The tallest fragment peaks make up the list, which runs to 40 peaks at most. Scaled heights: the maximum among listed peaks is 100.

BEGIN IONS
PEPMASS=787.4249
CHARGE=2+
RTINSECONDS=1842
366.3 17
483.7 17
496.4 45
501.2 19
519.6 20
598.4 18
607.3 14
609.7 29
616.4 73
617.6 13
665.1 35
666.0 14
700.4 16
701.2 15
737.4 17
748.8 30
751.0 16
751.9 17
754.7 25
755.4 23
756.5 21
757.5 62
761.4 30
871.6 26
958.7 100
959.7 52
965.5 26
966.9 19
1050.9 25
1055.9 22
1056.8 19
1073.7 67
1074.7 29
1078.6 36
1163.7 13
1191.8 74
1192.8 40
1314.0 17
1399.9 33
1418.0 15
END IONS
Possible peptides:
1. GSVTRDSVYILHAR (99%)
Mods: none
Molecular formula: C68H112N22O21
Theoretical neutral mass: 1572.8372 Da
Matched intensity: 59%
Backbone bonds with an ion: 8 of 13
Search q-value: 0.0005
Species: Gallus gallus
Precursor neutral mass: 1572.835 Da
Peak labels: 496.4 = y4, 871.6 = y7, 958.7 = y8, 1073.7 = y9, 501.2 = b5, 616.4 = b6, 965.5 = b9, 1078.6 = b10, 1191.8 = b11, 665.1 = b12++, 1399.9 = b13, 366.3 = y3-NH3, 598.4 = b6-H2O, 1163.7 = a11, 959.7 = y8 isotope, 1074.7 = y9 isotope, 1192.8 = b11 isotope

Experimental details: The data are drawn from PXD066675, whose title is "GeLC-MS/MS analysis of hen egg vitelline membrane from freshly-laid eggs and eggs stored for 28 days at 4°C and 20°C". Organism: Gallus gallus. The study asks how the proteome of the hen egg vitelline membrane changes during 28 days of egg storage at 4 °C and at 20 °C. Membranes from freshly laid eggs and from stored eggs were pooled (six pools of four eggs per condition) and analysed by label-free GeLC-MS/MS in technical triplicate. Recorded for this sample: strain: Lohmann Tradition laying hens; material: egg vitelline membrane; time: 28 days storage; treatment: storage at 4 °C. Proteins were subjected to digestion with trypsin. Mass spectrometer used: LTQ Orbitrap Velos. Fragment m/z values are accurate only to about 0.5.